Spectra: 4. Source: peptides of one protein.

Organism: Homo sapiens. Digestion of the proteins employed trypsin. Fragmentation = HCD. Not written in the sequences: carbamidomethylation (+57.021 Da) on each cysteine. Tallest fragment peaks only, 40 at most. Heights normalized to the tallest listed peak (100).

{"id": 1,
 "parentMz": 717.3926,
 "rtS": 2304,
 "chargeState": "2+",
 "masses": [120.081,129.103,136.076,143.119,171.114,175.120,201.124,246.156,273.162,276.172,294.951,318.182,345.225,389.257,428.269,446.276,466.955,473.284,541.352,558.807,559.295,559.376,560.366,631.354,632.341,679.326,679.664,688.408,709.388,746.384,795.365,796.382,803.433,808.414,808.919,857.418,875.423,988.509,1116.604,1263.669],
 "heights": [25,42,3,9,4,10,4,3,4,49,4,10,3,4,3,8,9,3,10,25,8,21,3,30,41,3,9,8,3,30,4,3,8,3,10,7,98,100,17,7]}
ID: GIFKIEDSAQVAR
Conf.: very high
Not ruled out: none close
Explained peaks:
* 175.120 = y(1)
* 246.156 = y(2)
* 345.225 = y(3)
* 473.284 = y(4)
* 631.354 = y(6)
* 746.384 = y(7)
* 875.423 = y(8)
* 988.509 = y(9)
* 1116.604 = y(10)
* 558.807 = y(10) 2+
* 1263.669 = y(11)
* 632.341 = y(11) 2+
* 171.114 = b(2)
* 318.182 = b(3)
* 446.276 = b(4)
* 688.408 = b(6)
* 803.433 = b(7)
* 857.418 = y(8)-H2O
* 428.269 = b(4)-H2O
* 541.352 = b(5)-H2O
* 143.119 = a(2)
* 276.172 = internal FK
* 389.257 = internal IFK
* 120.081 = imm F

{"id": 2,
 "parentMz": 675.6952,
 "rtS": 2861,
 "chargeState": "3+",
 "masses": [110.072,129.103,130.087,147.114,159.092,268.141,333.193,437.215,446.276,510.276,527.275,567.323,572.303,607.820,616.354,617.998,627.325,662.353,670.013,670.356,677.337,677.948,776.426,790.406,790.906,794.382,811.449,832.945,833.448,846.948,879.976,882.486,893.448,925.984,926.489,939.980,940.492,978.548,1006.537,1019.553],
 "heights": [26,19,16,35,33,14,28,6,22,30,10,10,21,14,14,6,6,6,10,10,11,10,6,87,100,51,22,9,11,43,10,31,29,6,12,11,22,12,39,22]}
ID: (-17.03)-QRSPLGGDVLHAHLDIWK
Conf.: very high
Not ruled out: none close
Explained peaks:
* 147.114 = y(1)
* 333.193 = y(2)
* 446.276 = y(3)
* 811.449 = y(6)
* 882.486 = y(7)
* 1019.553 = y(8)
* 510.276 = y(8) 2+
* 616.354 = y(10) 2+
* 268.141 = b(2)
* 794.382 = b(8)
* 893.448 = b(9)
* 1006.537 = b(10)
* 572.303 = b(11) 2+
* 607.820 = b(12) 2+
* 790.406 = b(15) 2+
* 846.948 = b(16) 2+
* 939.980 = b(17) 2+
* 129.103 = y(1)-H2O
* 130.087 = y(1)-NH3
* 437.215 = internal AHLD
* 110.072 = imm H
* 159.092 = imm W
* 790.906 = b(15) 2+ M+1

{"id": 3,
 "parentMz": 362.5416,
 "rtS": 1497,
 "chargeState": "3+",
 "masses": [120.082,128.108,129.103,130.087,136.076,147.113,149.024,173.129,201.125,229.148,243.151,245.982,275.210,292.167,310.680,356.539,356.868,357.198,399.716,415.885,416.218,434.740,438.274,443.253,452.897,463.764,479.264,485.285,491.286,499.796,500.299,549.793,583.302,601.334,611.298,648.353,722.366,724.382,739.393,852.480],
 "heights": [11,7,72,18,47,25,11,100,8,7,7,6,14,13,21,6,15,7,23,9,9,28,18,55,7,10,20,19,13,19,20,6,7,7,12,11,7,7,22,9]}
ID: SIRQYYKK
Conf.: very high
Not ruled out: none close
Explained peaks:
* 147.113 = y(1)
* 275.210 = y(2)
* 438.274 = y(3)
* 601.334 = y(4)
* 443.253 = y(6) 2+
* 499.796 = y(7) 2+
* 201.125 = b(2)
* 485.285 = b(4)
* 648.353 = b(5)
* 129.103 = y(1)-H2O
* 130.087 = y(1)-NH3
* 434.740 = y(6)-NH3 2+
* 491.286 = y(7)-NH3 2+
* 173.129 = a(2)
* 356.539 = precursor-H2O 3+
* 356.868 = precursor-NH3 3+
* 292.167 = internal YK
* 611.298 = internal RQYY
* 136.076 = imm Y
* 500.299 = y(7) 2+ M+1

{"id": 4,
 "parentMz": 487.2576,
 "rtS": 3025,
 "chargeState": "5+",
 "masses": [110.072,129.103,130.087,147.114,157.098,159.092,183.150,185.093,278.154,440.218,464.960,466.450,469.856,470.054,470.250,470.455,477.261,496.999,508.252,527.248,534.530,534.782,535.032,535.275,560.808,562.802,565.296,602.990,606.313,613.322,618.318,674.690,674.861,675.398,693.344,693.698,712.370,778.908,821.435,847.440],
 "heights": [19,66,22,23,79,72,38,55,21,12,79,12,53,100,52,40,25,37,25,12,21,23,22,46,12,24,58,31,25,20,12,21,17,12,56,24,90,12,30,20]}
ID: SPLGGDVLHAHLDIWKSAAWMK
Conf.: very high
Not ruled out: none close
Explained peaks:
* 147.114 = y(1)
* 278.154 = y(2)
* 535.275 = y(4)
* 606.313 = y(5)
* 693.344 = y(6)
* 821.435 = y(7)
* 560.808 = y(9) 2+
* 618.318 = y(10) 2+
* 674.861 = y(11) 2+
* 778.908 = y(13) 2+
* 847.440 = y(14) 2+
* 565.296 = y(14) 3+
* 602.990 = y(15) 3+
* 712.370 = y(19) 3+
* 469.856 = y(21) 5+
* 185.093 = b(2)
* 527.248 = b(6)
* 129.103 = y(1)-H2O
* 130.087 = y(1)-NH3
* 157.098 = a(2)
* 440.218 = internal PLGGD
* 110.072 = imm H
* 159.092 = imm W
* 470.054 = y(21) 5+ M+1
* 470.250 = y(21) 5+ M+2
* 470.455 = y(21) 5+ M+3

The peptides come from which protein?
SAM pointed domain-containing Ets transcription factor (SPDEF, O95238).

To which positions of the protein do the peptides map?
QRSPLGGDVLHAHLDIWK (193-210), SPLGGDVLHAHLDIWKSAAWMK (195-216), GIFKIEDSAQVAR (277-289), SIRQYYKK (308-315).

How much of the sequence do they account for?
45 of 335 amino acid residues (13%).